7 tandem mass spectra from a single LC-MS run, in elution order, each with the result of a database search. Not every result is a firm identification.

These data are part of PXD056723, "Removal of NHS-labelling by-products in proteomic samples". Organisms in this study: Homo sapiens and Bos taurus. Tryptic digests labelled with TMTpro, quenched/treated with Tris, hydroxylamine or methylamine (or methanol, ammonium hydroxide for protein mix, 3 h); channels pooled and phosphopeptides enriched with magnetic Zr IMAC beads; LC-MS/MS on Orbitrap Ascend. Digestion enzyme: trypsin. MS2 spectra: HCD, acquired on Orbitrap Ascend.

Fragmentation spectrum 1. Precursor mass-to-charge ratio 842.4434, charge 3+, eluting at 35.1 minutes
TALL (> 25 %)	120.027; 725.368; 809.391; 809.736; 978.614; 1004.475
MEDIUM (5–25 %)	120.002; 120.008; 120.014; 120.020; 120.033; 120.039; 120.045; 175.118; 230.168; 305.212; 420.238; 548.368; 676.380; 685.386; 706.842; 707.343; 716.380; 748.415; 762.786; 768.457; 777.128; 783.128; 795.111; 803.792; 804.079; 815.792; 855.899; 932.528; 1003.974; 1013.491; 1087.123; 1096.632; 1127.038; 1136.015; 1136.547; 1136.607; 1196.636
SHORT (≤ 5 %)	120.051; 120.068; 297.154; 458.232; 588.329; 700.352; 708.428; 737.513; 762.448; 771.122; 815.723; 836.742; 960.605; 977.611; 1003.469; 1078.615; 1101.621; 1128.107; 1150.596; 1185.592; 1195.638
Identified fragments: y2 548.368; y6 932.528; y10++ 725.368; b1 737.513; y10-H3PO4++ 676.380; y10-H2O++ 716.380; b4-H3PO4 978.614; b8-H3PO4++ 748.415; intact tag 305.212
Hits:
  [+304.2071]-K[+304.2071]GTT[+79.9663]PPRS[+79.9663]PEASPK[+304.2071] (85%)
Precursor error: -7.5 ppm; Bonds covered: 4 of 13; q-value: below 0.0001; Protein's organism: Homo sapiens; Order not fixed by the main ion series: G2-T4, P5-S8, P9-S12, P13-K14

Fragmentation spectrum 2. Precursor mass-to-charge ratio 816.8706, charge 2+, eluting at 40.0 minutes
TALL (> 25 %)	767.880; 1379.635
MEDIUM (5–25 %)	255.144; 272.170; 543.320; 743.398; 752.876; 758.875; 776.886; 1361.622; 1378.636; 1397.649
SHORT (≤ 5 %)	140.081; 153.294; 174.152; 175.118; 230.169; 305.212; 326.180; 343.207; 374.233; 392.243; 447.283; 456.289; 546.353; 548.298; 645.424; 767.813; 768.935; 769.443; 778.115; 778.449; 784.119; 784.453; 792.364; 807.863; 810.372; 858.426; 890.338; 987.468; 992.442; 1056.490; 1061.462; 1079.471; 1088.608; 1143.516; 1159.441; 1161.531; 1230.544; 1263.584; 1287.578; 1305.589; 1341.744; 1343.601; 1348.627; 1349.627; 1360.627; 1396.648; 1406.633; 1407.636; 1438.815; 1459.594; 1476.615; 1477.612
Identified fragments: y1 175.118; y2 272.170; y3 343.207; y4 456.289; y5 543.320; y7 743.398; y8 858.426; y9 987.468; b1 392.243; b5 890.338; y2-NH3 255.144; y3-NH3 326.180; y10-H3PO4 1056.490; y11-H3PO4 1143.516; b3-H3PO4 548.298; b5-H3PO4 792.364; b7-H3PO4 992.442; b8-H3PO4 1079.471; b8-H2O 1159.441; b10-H3PO4 1263.584; parent-H3PO4++ 767.880; parent-H2O++ 807.863; intact tag 305.212
Hits:
  [+304.2071]-SSS[+79.9663]EDAESLAPR (55%)
  [+304.2071]-S[+79.9663]SSEDAESLAPR (20%)
  [+304.2071]-SS[+79.9663]SEDAESLAPR (20%)
The site of the modification is ambiguous.
Protein's organism: Homo sapiens

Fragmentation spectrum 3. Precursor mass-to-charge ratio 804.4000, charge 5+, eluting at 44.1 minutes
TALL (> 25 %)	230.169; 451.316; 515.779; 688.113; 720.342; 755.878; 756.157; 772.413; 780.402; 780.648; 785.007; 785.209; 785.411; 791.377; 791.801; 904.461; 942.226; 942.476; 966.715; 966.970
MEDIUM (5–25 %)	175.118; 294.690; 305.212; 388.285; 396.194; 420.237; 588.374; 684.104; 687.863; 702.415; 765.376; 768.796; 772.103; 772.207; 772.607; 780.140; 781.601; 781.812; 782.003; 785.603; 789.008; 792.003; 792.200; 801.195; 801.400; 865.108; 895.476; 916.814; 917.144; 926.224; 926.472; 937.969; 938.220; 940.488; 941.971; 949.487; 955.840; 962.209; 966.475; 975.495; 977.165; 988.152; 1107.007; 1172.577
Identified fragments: y1 451.316; y2 588.374; y2++ 294.690; y3 702.415; y15+++ 916.814; b1 420.237; b4 720.342; b5 791.377; b6 904.461; b7 975.495; b9-H3PO4 1172.577; intact tag 305.212; y15+++ isotope 917.144
Hits:
  [+304.2071]-DGQDAIAQS[+79.9663]PEK[+304.2071]ESK[+304.2071]DYEM[+15.9949]NANHK[+304.2071] (80%)
  [+304.2071]-DGQDAIAQSPEK[+304.2071]ES[+79.9663]K[+304.2071]DYEM[+15.9949]NANHK[+304.2071] (5%)
  [+304.2071]-DGQDAIAQSPEK[+304.2071]ESK[+304.2071]DY[+79.9663]EM[+15.9949]NANHK[+304.2071] (5%)
The site of the modification is ambiguous.
Protein's organism: Homo sapiens

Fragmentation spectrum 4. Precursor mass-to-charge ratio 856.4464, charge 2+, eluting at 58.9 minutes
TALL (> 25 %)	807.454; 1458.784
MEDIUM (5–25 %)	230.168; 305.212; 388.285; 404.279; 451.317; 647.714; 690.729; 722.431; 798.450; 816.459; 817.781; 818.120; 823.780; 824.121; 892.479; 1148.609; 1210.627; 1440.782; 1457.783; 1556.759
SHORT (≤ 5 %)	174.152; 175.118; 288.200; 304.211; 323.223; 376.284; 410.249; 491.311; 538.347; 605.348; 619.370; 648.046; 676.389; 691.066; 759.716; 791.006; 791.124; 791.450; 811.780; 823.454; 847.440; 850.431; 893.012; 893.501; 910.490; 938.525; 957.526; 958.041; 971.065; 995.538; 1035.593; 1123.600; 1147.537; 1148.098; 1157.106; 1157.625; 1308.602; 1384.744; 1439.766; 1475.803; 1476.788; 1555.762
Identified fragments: y1 451.317; y2 538.347; y4 722.431; y10 1308.602; b1 404.279; b2 491.311; b4 619.370; b5 676.389; b6 823.454; y5-H3PO4 791.450; y6-H3PO4 938.525; y7-H3PO4 995.538; y9-H3PO4 1123.600; y10-H3PO4 1210.627; b7-H3PO4 892.479; a1 376.284; parent-H3PO4++ 807.454; parent-H2O++ 847.440; intact tag 305.212
Hits:
  [+304.2071]-VSGAGFS[+79.9663]PSSK[+304.2071] (98%)
Precursor error: -3.3 ppm; Bonds covered: 8 of 10; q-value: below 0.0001; Protein's organism: Homo sapiens; Order not fixed by the main ion series: G3-A4, P8-S9

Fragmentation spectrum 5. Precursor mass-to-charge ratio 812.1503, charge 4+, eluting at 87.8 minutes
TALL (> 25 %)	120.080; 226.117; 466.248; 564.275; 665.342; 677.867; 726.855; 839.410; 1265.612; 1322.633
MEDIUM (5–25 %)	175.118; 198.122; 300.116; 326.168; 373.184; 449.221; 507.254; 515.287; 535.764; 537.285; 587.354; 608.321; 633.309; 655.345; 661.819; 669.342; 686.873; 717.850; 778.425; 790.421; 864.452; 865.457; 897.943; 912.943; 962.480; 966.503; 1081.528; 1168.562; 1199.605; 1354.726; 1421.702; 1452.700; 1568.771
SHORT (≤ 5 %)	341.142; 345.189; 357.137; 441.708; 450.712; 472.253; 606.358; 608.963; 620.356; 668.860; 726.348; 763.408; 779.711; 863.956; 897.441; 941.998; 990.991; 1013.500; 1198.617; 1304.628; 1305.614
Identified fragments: y1 175.118; y4 466.248; y5 537.285; y6 608.321; y7 665.342; y8 778.425; y9 865.457; y10 966.503; y11 1081.528; y12 1168.562; y13 1265.612; y13++ 633.309; y14 1322.633; y14++ 661.819; y15 1421.702; y16 1568.771; y18++ 897.441; b6++ 450.712; b7 1013.500; b7++ 507.254; b8++ 535.764; b9++ 564.275; b11++ 669.342; b12 1452.700; b12++ 726.855; b14++ 839.410; b15++ 912.943; b16++ 962.480; b17++ 990.991; y4-NH3 449.221; y14-H2O 1304.628; y14-NH3 1305.614; b3-H2O 587.354; b6-H2O++ 441.708; b9-H3PO4++ 515.287; b11-H3PO4++ 620.356; b12-H3PO4 1354.726; b12-H3PO4++ 677.867; b12-H2O++ 717.850; b14-H3PO4++ 790.421; b15-H3PO4++ 863.956; b17-H3PO4++ 941.998; PQ-CO internal 198.122; PQ internal 226.117; PSD internal 300.116; PLD internal 326.168; DPQ internal 341.142; GPSD internal 357.137; PQF internal 373.184; PQFV internal 472.253; imm. F 120.080; b15-H3PO4++ isotope 864.452; y18++ isotope 897.943
Hits:
  [+304.2071]-RGSGS[+79.9663]ALGGPLDPQFVGPSDTSLGAAPGHR (50%)
  [+304.2071]-RGS[+79.9663]GSALGGPLDPQFVGPSDTSLGAAPGHR (45%)
The site of the modification is ambiguous.
Protein's organism: Homo sapiens

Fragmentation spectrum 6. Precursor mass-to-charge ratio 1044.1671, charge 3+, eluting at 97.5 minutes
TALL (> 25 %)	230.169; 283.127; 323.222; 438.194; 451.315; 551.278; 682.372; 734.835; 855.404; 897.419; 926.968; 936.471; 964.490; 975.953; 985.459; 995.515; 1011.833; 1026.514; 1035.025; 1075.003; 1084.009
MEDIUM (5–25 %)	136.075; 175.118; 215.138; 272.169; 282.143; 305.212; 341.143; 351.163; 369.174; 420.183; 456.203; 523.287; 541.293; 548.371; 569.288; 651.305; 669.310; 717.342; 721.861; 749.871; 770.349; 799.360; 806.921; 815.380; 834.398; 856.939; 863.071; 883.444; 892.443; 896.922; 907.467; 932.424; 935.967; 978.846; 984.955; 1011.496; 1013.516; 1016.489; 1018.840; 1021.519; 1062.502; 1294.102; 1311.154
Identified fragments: y2 283.127; y9 964.490; b9++ 669.310; b10++ 734.835; b11++ 770.349; b13++ 855.404; b16++ 984.955; b18++ 1084.009; y20-H2O++ 1013.516; b12-H3PO4++ 749.871; b14-H3PO4++ 856.939; b14-H2O++ 896.922; b14-NH3++ 897.419; b16-H3PO4++ 935.967; b16-H2O++ 975.953; b18-H3PO4++ 1035.025; b18-H2O++ 1075.003; PPS internal 282.143; PPSS internal 369.174; PPSSS internal 456.203; PPSSSI internal 569.288; imm. Y 136.075; intact tag 305.212; b16++ isotope 985.459
Hits:
  [+304.2071]-RSNSS[+79.9663]GNLHMAGLTASPTPPSSSIITY (50%)
  [+304.2071]-RSNS[+79.9663]SGNLHMAGLTASPTPPSSSIITY (25%)
  [+304.2071]-RS[+79.9663]NSSGNLHMAGLTASPTPPSSSIITY (10%)
  [+304.2071]-RS[+79.9663]NSSGNLHMAGLTASPTPPSSSILTY (10%)

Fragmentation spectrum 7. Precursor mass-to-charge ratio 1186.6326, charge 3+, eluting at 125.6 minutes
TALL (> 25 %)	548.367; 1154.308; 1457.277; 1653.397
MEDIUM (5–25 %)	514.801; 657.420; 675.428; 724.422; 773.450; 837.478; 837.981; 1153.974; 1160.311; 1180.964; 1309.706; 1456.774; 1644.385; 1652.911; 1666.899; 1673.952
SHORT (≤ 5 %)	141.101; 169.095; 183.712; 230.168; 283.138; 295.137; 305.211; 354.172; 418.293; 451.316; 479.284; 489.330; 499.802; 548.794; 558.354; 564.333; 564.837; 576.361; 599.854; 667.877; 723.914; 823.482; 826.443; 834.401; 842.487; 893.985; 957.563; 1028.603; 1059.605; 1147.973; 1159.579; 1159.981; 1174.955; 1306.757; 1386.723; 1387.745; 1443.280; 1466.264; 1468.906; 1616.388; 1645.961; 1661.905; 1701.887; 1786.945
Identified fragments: y1 451.316; y2 548.367; y7++ 548.794; b1 418.293; b9++ 723.914; b10++ 773.450; b11 1673.952; b11++ 837.478; b20++ 1309.706; y6-H3PO4 842.487; y7-H3PO4++ 499.802; y15-H3PO4 1786.945; y15-H3PO4++ 893.985; b6-NH3 1059.605; b24-H3PO4++ 1456.774; a11 1645.961; parent-H3PO4+++ 1153.974; parent-NH3+++ 1180.964; intact tag 305.211; b11++ isotope 837.981
Hits:
  [+304.2071]-LIRPEYAWIVQPVSGAVYDRPGAS[+79.9663]PK[+304.2071] (90%)
Precursor error: -9.4 ppm; Bonds covered: 8 of 25; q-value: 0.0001; Protein's organism: Homo sapiens; Order not fixed by the main ion series: I2-I9, P12-D19, P21-S24